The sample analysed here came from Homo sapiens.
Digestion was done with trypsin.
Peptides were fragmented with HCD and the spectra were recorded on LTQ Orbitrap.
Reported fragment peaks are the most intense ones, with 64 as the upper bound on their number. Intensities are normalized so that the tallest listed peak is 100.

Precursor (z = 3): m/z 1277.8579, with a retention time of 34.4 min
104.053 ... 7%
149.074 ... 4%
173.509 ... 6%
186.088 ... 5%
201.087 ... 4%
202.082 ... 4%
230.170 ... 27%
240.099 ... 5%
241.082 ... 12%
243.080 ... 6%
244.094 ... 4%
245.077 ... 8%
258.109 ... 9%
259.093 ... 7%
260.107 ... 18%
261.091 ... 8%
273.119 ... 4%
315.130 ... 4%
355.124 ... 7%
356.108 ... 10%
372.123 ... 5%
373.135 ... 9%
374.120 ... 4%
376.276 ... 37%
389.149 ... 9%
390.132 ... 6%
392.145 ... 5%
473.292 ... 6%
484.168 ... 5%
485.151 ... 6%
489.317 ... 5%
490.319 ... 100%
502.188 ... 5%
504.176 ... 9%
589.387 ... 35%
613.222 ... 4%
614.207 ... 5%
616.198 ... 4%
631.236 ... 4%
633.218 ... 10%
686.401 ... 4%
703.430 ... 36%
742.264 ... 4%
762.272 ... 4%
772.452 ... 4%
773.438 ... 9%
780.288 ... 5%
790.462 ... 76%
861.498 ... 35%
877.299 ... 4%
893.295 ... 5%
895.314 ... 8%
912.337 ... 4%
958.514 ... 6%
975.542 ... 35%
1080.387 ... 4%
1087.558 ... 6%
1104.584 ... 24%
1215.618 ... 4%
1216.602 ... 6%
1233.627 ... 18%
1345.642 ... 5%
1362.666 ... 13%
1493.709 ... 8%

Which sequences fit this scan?
MQEDEFDQGNQEQEDNSNAEMEEENASNVNK(tmt) - firm

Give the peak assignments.
376.276: y1, 490.319: y2, 589.387: y3, 703.430: y4, 790.462: y5, 861.498: y6, 975.542: y7, 1104.584: y8, 1233.627: y9, 1362.666: y10, 1493.709: y11, 260.107: b2, 389.149: b3, 504.176: b4, 633.218: b5, 780.288: b6, 895.314: b7, 1080.387: b9, 473.292: y2-NH3, 686.401: y4-NH3, 772.452: y5-H2O, 773.438: y5-NH3, 958.514: y7-NH3, 1087.558: y8-NH3, 1215.618: y9-H2O, 1216.602: y9-NH3, 1345.642: y10-NH3, 243.080: b2-NH3, 372.123: b3-NH3, 616.198: b5-NH3, 762.272: b6-H2O, 877.299: b7-H2O, 186.088: int QG, 201.087: int AE, 202.082: int NS, 240.099: int QE-H2O, 241.082: int EE-H2O, 244.094: int DQ, 245.077: int ED, 258.109: int QE, 259.093: int EE, 261.091: int EM, 273.119: int SNA, 315.130: int NAE, 355.124: int QED-H2O, 356.108: int EDE-H2O, 373.135: int QED, 374.120: int EDE, 390.132: int EME, 392.145: int DEF, 104.053: imm. M, 230.170: whole tag

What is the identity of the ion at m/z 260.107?
Assignment for m/z 260.107: b2, i.e. the first 2 residues (MQ), charge 1+.